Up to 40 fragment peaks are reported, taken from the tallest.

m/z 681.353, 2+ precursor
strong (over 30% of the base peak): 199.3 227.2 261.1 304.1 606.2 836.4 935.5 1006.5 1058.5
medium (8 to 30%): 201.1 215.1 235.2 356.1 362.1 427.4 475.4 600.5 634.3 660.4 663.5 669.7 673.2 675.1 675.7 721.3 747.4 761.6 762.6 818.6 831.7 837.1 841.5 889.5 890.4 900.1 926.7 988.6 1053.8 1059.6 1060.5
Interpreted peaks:
a2	199.3
b2	227.2
y2	261.1
b3	356.1
y3	362.1
b4	427.4
y4	475.4
y5	606.2
p-NH3^2	673.2
y6	721.3
y7	836.4
y8	935.5
y9	1006.5
Peptide: LIEAVDN(deam)MLTNK (0.98)
Chemical formula: C58H100N14O21S
Calculated monoisotopic mass: 1360.6908 Da
Backbone bonds with an ion: 9 of 11
Protein match: EH domain-containing protein 4 (Ehd4, Q9EQP2)
Residues: 381-392
Species: Mus musculus
Measured neutral mass: 1360.691 Da

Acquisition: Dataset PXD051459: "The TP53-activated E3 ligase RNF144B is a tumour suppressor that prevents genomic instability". Biological source: Mus musculus. The study asks which proteins the TP53 target E3 ubiquitin ligase RNF144B controls during suppression of transformation. Oncogene-expressing (E1A and HRas G12V) mouse embryonic fibroblasts carrying a control shRNA against Renilla luciferase or an shRNA against Rnf144b were compared by label-free steady-state proteomics in three biological replicates each. Recorded for this sample: material: oncogene-expressing (E1A, HRas G12V) mouse embryonic fibroblasts; genotype: control shRNA (Renilla); medium: DMEM with 10% FBS. The protein sample was treated with trypsin for digestion. The fragmentation method was HCD, and the measurements were made on Orbitrap Eclipse. Fragments were measured at unit resolution, so match them within 0.5 m/z.